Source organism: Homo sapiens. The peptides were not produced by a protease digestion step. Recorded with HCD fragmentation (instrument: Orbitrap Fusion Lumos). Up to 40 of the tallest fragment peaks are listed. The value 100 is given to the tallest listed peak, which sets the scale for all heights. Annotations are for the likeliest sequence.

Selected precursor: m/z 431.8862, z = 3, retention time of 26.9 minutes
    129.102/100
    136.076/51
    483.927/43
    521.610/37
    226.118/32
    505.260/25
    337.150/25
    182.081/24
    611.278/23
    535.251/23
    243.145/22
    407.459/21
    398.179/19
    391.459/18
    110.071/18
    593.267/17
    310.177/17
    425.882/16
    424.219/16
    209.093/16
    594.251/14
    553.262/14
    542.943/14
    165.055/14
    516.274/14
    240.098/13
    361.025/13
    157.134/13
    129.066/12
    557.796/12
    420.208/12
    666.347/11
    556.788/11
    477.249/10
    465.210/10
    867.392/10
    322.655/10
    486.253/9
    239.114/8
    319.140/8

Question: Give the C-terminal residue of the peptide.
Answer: Y, tyrosine.

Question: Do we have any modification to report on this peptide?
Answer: The answer is no.

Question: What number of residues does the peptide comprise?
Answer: The peptide is 10 residues long.

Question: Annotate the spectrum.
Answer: 182.081 y(1) +Y, 310.177 y(2) +K, 424.219 y(3) +N, 553.262 y(4) +E, 666.347 y(5) +L, 556.788 b(9) 2+, 535.251 y(4)-H2O, 239.114 b(2)-H2O, 240.098 b(2)-NH3, 611.278 b(5)-NH3, 425.882 precursor-H2O 3+, 136.076 Imm-Y

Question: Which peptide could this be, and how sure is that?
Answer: QQNKELENKY
Probability correct: 0.99

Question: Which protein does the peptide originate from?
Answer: Golgin subfamily B member 1 (GOLGB1, Q14789), residues 2560 to 2569.

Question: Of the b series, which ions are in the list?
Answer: b9.

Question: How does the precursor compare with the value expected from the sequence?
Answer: The m/z calculates to 431.8860, so the error is +0.5 ppm.

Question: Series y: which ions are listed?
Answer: y1, y2, y3, y4 and y5.